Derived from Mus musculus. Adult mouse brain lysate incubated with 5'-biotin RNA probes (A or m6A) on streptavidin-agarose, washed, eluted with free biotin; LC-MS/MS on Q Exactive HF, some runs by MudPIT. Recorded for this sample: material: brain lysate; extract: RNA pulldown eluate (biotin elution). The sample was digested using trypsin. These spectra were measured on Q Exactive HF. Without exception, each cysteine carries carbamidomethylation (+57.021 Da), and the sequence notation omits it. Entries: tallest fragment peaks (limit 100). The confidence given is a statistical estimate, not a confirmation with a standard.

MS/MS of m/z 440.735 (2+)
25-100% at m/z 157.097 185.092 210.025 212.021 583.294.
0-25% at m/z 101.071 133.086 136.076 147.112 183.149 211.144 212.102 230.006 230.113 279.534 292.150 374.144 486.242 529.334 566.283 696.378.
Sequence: SPLFSMAK (prob. 90%)
Modified residues: none
Bond coverage: 3 of 7
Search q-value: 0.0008
Neutral mass: 879.455 Da
Ions assigned:
y1 147.112
a2 157.097
internal PL-CO 183.149
b2 185.092
internal PL 211.144
y5++ 292.150
y5 583.294
y6 696.378